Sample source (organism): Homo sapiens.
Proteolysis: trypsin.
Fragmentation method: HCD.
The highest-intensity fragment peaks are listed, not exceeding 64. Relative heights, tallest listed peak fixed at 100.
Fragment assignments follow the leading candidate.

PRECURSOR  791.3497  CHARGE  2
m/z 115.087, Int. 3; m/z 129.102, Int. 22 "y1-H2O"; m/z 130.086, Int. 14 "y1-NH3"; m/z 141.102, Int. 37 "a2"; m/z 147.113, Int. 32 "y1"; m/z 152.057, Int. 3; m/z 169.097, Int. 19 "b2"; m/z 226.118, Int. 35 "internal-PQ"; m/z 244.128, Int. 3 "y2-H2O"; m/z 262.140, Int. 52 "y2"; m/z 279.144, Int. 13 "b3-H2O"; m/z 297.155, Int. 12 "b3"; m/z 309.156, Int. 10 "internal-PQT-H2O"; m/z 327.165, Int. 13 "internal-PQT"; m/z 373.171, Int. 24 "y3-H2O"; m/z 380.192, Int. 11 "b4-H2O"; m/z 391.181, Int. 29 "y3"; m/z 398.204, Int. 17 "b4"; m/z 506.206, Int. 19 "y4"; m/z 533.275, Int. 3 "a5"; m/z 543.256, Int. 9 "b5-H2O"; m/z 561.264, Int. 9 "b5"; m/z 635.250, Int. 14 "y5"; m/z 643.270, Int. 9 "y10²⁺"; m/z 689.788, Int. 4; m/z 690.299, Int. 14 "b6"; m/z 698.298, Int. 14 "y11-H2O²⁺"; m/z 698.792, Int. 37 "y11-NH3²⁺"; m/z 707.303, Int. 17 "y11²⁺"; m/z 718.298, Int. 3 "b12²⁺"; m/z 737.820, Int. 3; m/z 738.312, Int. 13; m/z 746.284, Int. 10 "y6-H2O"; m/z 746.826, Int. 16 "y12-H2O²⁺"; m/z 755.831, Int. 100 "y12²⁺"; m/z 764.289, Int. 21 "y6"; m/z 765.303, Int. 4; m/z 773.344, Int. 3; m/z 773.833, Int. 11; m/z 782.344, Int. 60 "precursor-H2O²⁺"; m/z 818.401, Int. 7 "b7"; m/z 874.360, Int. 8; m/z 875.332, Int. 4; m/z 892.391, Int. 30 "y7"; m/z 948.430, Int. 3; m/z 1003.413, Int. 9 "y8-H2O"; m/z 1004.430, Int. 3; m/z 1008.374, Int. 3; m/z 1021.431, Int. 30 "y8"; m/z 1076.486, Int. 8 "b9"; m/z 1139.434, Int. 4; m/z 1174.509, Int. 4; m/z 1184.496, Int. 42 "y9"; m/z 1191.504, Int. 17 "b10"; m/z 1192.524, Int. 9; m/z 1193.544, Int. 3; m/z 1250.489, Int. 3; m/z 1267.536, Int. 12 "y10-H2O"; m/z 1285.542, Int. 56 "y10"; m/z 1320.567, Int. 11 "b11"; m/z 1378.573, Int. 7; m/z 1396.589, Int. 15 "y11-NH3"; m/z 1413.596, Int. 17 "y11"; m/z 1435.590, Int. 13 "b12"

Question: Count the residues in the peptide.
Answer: Residues: 13.

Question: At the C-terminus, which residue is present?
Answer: It is lysine (K).

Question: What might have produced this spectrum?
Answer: APQTYEKEEDEDK (0.99)